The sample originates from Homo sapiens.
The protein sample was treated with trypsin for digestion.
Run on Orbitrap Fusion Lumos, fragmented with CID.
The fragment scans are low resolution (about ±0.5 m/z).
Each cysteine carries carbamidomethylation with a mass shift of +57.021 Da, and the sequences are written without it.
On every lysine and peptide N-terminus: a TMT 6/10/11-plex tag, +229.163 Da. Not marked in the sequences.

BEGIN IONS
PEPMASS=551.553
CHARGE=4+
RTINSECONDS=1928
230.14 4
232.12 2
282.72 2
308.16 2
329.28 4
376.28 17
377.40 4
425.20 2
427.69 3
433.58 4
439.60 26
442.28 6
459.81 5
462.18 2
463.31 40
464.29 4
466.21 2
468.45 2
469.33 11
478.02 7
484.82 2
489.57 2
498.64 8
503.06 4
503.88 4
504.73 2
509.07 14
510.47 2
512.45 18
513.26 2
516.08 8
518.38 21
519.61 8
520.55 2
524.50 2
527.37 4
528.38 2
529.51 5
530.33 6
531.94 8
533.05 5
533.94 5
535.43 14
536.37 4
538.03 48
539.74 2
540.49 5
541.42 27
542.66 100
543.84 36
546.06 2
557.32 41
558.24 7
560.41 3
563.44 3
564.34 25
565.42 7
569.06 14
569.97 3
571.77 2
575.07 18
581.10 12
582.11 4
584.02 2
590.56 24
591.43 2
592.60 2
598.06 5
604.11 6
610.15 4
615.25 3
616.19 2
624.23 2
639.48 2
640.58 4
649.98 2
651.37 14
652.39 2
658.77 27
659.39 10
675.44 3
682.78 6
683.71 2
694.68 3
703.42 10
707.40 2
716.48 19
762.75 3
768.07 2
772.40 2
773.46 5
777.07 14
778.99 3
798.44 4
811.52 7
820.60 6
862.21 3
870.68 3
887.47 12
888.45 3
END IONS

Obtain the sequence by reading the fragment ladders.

Precursor at m/z 551.553 and 4+, hence neutral mass 2202.183 Da.

y ladder (C-terminus first), start = water + proton (19.018):
y1 376.28: +357.26 = K(+229.16)
y2 463.31: +87.03 = S
y3 564.34: +101.03 = T
y4 651.37: +87.03 = S
y5 798.44: +147.07 = F
Taking the last y ion from MH+ leaves 1404.75 = residues left unassigned

b series, N-terminal end first, starting from the mass of a proton (1.007):
b1 329.28: +328.27 = V with the terminal +229.16
b2 442.28: +113.00 = L/I
b3 557.32: +115.04 = D
b5 772.40: +215.08 = possibly N + T, or Q + S (order not shown)
b6 887.47: +115.07 = D

From b 887.47, y 798.44 and the neutral mass: 518.29 = residues left unassigned

Sequence with mass gaps: VLD<215.08>D<518.29>FSTSK. Mass does not tell L from I, so L stands for either.

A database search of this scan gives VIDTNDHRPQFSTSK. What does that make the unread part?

Gap 215.08 -> TN (215.091)
Gap 518.29 -> HRPQ (518.271)
The whole peptide comes to 2202.180 Da, against 2202.183 measured.

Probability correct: 99%
Fragment matches: 329.28 (b1+), 376.28 (y1+), 377.40 (y1+ M+1), 439.60 (y9+++), 442.28 (b2+), 463.31 (y2+), 464.29 (y2+ M+1), 469.33 (b10+++), 512.45 (y7++), 518.38 (b11+++), 557.32 (b3+), 558.24 (b3+ M+1), 564.34 (y3+), 565.42 (y3+ M+1), 590.56 (y8++), 651.37 (y4+), 652.39 (y4+ M+1), 658.77 (y9++), 703.42 (b10++), 716.48 (y10++), 772.40 (b5+), 777.07 (b11++), 798.44 (y5+), 887.47 (b6+), 888.45 (b6+ M+1)